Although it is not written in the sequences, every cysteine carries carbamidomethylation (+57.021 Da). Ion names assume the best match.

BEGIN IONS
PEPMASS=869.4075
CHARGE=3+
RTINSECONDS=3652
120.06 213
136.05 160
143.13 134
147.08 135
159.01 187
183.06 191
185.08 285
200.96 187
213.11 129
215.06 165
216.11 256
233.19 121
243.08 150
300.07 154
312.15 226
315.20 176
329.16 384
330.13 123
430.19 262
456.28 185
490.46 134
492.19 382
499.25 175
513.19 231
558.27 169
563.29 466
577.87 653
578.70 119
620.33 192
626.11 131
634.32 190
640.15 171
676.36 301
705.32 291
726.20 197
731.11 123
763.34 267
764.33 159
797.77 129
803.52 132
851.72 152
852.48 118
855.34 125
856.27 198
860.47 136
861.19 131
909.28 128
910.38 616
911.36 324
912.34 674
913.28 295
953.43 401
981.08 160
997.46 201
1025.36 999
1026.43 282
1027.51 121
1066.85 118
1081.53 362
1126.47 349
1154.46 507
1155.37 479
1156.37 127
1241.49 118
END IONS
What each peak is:
185.08 → y1
329.16 → y3
492.19 → y4
563.29 → y5
676.36 → y6
763.34 → y7
910.38 → y8
1126.47 → y10
726.20 → b6
855.34 → b7
912.34 → b8
1154.46 → b10
577.87 → b10^2
634.32 → b11^2
312.15 → y3-17
513.19 → b9^2 or y9^2
1025.36 → b9 or y9
120.06 → imm F
136.05 → imm Y
764.33 → y7+i
911.36 → y8+i
913.28 → b8+i
Plausible peptides:
  ER[Label:13C(6)15N(4)]ADEDEGIEIVNTDFSLAYGSR[Label:13C(6)15N(4)] 99%
PTMs: a heavy SILAC label on R2 and a heavy SILAC label on R23; Precursor mass error: -1.5 ppm; Share of listed intensity explained: 51%; Bonds covered: 13 of 22; Protein: [NU+] prion formation protein 1 (NEW1, Q08972); Protein positions: 562-584; Residues whose order the peaks leave open: E1-D6, I9-E10, V12-N13, T14-D15, G21-S22

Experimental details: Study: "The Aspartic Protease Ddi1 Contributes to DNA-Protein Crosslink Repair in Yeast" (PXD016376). Source organism: Saccharomyces cerevisiae. Chromatin pellets in 8 M urea, reduced/alkylated, Benzonase plus LysC then trypsin digestion, C18 desalting; 50 cm C18 nano-LC (nLC1000) on Orbitrap Fusion, HCD/EThcD fragmentation, ion-trap MS/MS, SILAC quantification. Recorded for this sample: material: chromatin fraction. Enzyme used for proteolysis: trypsin. The spectra come from Orbitrap Fusion, and fragmentation was by HCD. Fragment tolerance: 0.5 m/z.